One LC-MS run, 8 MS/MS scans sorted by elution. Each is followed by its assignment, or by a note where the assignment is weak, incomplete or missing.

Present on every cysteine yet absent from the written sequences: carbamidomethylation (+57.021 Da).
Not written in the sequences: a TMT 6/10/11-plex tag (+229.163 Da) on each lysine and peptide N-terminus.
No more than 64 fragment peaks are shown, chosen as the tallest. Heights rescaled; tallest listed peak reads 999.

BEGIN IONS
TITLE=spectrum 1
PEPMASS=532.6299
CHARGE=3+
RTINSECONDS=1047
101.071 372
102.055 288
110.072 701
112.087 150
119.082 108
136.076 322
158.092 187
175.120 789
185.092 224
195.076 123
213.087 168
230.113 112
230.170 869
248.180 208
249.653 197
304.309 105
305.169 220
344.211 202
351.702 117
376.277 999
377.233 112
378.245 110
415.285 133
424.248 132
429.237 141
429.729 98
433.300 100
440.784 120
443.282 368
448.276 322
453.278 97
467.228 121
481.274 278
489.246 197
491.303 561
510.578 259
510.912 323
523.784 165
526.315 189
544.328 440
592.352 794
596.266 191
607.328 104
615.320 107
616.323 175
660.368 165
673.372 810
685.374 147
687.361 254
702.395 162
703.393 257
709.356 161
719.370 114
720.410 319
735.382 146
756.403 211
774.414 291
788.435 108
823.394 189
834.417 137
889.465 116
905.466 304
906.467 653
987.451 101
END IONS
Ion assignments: Q immonium 101.071 | E immonium 102.055 | whole tag 230.170 | b2 344.211 | y4-H2O^2 351.702 | y1 376.277 | a3 415.285 | b3 443.282 | y2 491.303 | b4-H2O 526.315 | b4 544.328 | y3 592.352 | b5 673.372 | y4-H2O 702.395 | y4-H2O+i 703.393 | y4 720.410 | b6-H2O 756.403 | b6 774.414
Proposed peptides:
1) GGVTETTQTDK isolated at M+1	0.99

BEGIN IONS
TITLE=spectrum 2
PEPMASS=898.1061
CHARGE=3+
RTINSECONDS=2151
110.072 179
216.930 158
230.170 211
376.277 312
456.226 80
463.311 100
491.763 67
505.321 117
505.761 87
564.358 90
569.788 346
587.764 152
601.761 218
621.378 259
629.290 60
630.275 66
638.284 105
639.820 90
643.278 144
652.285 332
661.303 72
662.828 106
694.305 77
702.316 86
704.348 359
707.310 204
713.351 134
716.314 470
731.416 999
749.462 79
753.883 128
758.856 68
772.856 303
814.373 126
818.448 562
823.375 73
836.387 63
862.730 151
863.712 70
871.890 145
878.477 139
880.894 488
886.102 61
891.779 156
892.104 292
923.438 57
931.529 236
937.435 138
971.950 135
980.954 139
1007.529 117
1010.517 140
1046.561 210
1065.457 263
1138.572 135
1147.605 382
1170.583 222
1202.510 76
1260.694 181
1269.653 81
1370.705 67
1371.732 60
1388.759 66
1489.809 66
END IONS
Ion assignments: H immonium 110.072 | whole tag 230.170 | y1 376.277 | y2 505.321 | b9^2 601.761 | b10-H2O^2 643.278 | b10^2 652.285 | b11-H2O^2 707.310 | b11^2 716.314 | y4 731.416 | b12^2 772.856 | b13-H2O^2 814.373 | y5 818.448 | b13^2 823.375 | b5 836.387 | b14-H2O^2 871.890 | b14^2 880.894 | precursor-H2O^3 891.779 | precursor-NH3^3 892.104 | y6 931.529 | b15^2 937.435 | b16-H2O^2 971.950 | b16^2 980.954 | y7 1046.561 | b8 1065.457 | y8 1147.605 | b9 1202.510 | y9 1260.694 | y10-NH3 1371.732 | y10 1388.759 | y11 1489.809
Proposed peptides:
1) EMCVSGGDHTQLTDLSPEEK isolated at M+1	0.98

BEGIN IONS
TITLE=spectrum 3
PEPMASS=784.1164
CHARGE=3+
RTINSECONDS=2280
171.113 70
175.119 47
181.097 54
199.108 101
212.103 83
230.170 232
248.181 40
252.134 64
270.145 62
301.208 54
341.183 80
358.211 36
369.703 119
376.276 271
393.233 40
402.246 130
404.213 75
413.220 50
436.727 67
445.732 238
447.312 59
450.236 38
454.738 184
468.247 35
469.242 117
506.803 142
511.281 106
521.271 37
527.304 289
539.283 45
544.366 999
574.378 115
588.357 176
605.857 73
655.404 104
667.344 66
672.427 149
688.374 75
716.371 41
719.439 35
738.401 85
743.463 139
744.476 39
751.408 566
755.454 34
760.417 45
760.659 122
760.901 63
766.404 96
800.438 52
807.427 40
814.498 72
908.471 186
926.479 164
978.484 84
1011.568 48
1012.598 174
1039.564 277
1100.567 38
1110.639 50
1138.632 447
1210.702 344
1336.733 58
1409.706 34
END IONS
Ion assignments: int. PT-CO 171.113 | int. PT-H2O 181.097 | int. PT 199.108 | int. PN 212.103 | whole tag 230.170 | int. PTA-H2O 252.134 | int. PTA 270.145 | b1 301.208 | int. PTAA 341.183 | y1 376.276 | y2 447.312 | int. PTPTA 468.247 | int. PTAAQ 469.242 | y8^2 506.803 | b3 527.304 | int. PTPTAA 539.283 | y3 544.366 | y10^2 605.857 | y4-NH3 655.404 | y4 672.427 | b5 738.401 | y5 743.463 | b6-H2O 807.427 | y6 814.498 | b7-H2O 908.471 | b7 926.479 | a8 1011.568 | y8 1012.598 | b8 1039.564 | a9 1110.639 | b9 1138.632 | y10 1210.702 | b11 1336.733
Proposed peptides:
1) APEPNSTLVPTPTAAQPAK isolated at M+2	0.99

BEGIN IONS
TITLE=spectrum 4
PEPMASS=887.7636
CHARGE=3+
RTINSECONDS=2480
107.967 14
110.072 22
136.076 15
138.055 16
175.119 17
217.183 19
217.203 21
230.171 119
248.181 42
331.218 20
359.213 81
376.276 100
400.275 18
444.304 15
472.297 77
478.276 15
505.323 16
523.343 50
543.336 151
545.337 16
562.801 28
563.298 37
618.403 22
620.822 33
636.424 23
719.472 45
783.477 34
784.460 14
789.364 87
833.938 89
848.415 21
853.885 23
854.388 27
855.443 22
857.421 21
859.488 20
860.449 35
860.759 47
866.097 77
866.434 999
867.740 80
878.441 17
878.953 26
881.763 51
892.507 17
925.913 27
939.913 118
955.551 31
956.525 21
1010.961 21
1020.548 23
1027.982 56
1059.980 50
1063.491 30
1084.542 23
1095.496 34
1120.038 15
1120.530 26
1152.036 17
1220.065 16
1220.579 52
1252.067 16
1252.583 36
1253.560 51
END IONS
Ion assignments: whole tag 230.171 | a1 331.218 | b1 359.213 | y1 376.276 | a2 444.304 | b2 472.297 | y2 523.343 | b3 543.336 | y3 636.424 | y4 783.477 | precursor-CH4SO^3 866.434 | precursor-H2O^3 881.763 | y14^2 925.913 | y17-CH4SO^2 1027.982 | y17^2 1059.980 | y18-CH4SO^2 1063.491 | y7 1084.542 | y18^2 1095.496 | y19-CH4SO^2 1120.038 | y19-CH4SO^2+i 1120.530 | y19^2 1152.036
Proposed peptides:
1) EIAPGNQNAVCGDEGDM[Oxidation]IFK + a sodium ion in place of a proton (+21.982 Da) (site open)	0.40

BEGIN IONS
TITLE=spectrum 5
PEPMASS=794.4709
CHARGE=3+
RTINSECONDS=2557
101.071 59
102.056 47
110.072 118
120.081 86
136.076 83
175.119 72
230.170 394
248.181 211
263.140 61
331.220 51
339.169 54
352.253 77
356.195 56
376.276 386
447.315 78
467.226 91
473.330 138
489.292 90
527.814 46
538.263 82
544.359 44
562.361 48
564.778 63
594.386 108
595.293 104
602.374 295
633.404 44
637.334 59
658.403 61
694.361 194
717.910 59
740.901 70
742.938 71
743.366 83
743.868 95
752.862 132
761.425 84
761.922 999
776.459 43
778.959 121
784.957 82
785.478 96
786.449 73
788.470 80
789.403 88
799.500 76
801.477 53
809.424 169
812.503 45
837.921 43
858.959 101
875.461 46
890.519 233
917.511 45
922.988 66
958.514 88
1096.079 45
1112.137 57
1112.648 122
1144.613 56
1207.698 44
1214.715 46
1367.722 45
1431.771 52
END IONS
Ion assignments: Q immonium 101.071 | E immonium 102.056 | whole tag 230.170 | b1 331.220 | y1 376.276 | b3 489.292 | y7-H2O^2 527.814 | b4 602.374 | y12-H2O^2 776.459 | precursor-H2O^3 788.470 | b6 812.503 | b15^2 890.519 | y9 1214.715
Proposed peptides:
1) TSALPINQIAAVSQRPEK	0.85

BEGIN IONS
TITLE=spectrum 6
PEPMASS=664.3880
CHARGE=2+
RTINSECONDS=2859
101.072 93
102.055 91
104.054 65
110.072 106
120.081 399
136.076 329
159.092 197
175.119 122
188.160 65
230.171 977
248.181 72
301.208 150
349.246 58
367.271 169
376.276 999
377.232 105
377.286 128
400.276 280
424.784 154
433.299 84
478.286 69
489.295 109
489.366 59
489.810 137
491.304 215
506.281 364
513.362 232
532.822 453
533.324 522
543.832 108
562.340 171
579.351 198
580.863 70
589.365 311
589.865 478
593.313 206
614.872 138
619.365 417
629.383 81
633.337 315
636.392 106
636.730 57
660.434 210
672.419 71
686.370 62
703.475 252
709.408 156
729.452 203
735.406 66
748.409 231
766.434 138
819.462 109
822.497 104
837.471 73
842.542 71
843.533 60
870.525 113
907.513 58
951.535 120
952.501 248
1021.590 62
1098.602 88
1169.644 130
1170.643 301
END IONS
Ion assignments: E immonium 102.055 | F immonium 120.081 | whole tag 230.171 | a1 349.246 | y1 376.276 | a2 478.286 | y2 491.304 | b2 506.281 | y3 562.340 | b3 619.365 | y4 709.408 | b4 766.434 | b5-H2O 819.462 | y5 822.497 | b5 837.471 | y6 951.535 | b6 952.501
Proposed peptides:
1) FELFADK	0.99

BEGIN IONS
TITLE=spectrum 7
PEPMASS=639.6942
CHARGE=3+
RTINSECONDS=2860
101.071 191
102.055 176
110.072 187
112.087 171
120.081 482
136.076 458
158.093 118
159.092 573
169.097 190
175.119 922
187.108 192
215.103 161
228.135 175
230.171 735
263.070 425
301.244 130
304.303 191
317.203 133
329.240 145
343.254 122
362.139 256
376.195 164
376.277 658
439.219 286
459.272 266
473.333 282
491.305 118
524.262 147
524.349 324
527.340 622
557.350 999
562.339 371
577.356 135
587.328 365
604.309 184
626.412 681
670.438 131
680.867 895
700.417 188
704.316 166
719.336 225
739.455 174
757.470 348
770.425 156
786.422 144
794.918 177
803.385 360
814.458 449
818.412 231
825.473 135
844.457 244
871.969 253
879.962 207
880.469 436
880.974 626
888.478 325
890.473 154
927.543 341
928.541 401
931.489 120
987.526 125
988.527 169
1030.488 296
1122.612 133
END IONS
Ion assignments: Q immonium 101.071 | R-NH3 immonium 112.087 | y1-NH3 158.093 | y1 175.119 | whole tag 230.171 | a1 301.244 | b1 329.240 | y9^2 524.262 | b3 557.350 | b4 670.438 | y12^2 680.867 | b5-H2O 739.455 | b5 757.470 | y14^2 794.918 | y9-NH3 1030.488
Proposed peptides:
1) VLDISIPASPEQIQR and a sodium ion in place of a proton (+21.982 Da), position not fixed by the fragments	0.40

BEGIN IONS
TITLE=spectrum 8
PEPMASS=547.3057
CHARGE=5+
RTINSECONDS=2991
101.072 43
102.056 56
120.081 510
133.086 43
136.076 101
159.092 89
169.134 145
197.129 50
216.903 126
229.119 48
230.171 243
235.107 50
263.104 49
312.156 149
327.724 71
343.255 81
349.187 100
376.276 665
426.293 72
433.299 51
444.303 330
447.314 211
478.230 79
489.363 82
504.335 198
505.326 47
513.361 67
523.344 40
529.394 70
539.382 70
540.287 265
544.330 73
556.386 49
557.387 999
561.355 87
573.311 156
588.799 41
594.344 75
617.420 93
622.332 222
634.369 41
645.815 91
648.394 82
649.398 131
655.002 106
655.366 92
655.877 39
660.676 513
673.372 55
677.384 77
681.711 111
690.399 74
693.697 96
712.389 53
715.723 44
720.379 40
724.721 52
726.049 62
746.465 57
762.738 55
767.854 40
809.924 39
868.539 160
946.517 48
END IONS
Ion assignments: E immonium 102.056 | F immonium 120.081 | int. PV-CO 169.134 | int. PV 197.129 | whole tag 230.171 | int. DF-CO 235.107 | int. DF 263.104 | int. PVD 312.156 | b1 343.255 | y1 376.276 | b2-H2O 426.293 | b2 444.303 | y2 447.314 | a3 529.394 | y10^3 540.287 | y3-NH3 544.330 | b3 557.387 | y3 561.355 | y11^3 573.311 | y12^3 622.332 | y13^3 660.676 | y4-NH3 673.372 | y4 690.399 | y14^3 693.697 | y15^3 726.049 | y10^2 809.924 | b6 868.539
Proposed peptides:
1) ITLPVDFVTADKFDENAK plus a sodium ion in place of a proton (+21.982 Da), site not determined	0.90

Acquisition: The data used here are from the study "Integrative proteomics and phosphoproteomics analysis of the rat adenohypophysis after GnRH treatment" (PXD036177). In terms of species, the sample is from Rattus norvegicus. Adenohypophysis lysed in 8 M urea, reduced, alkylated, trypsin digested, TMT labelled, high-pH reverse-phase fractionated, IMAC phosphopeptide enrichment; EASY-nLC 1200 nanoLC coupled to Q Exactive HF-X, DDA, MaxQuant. Sample conditions: material: adenohypophysis; multiplexed conditions: negative control and GnRH (gonadorelin) treated. enzyme=trypsin. Which fragmentation method? HCD.